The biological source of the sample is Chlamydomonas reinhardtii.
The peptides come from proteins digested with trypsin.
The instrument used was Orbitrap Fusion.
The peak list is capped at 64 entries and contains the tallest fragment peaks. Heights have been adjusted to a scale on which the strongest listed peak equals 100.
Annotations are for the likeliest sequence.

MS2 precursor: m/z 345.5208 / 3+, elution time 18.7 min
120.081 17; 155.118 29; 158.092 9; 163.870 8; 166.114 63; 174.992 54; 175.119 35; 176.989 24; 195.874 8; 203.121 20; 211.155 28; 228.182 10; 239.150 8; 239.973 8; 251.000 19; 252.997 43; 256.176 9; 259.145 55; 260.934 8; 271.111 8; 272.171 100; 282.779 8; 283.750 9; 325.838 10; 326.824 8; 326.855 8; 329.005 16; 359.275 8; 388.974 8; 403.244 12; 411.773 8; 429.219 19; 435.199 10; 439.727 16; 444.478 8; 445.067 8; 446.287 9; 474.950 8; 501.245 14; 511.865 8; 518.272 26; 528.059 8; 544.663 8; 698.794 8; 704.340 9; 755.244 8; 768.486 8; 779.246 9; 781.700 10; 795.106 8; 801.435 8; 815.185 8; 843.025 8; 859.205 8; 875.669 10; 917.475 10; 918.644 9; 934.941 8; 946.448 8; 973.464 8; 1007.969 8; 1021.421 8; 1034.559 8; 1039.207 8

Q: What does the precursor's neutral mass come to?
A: The expression (m/z − 1.00728) × 3 evaluates to 1033.541 Da.

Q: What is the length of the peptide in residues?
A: Residues: 8.

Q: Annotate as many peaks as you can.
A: 175.12 y1 +R, 166.11 y2(2+) +R, 259.15 y4(2+) +AD, 439.73 y7(2+) +VFD, 256.18 b2 +RV, 403.24 b3 +F, 518.27 b4 +D, 704.34 b6 +AD, 158.09 y1-17, 429.22 y3-17, 239.15 b2-17, 120.08 b2-17(2+), 501.25 b4-17, 228.18 a2

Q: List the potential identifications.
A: RVFDADRR
Estimated confidence: 99%
Close rivals: none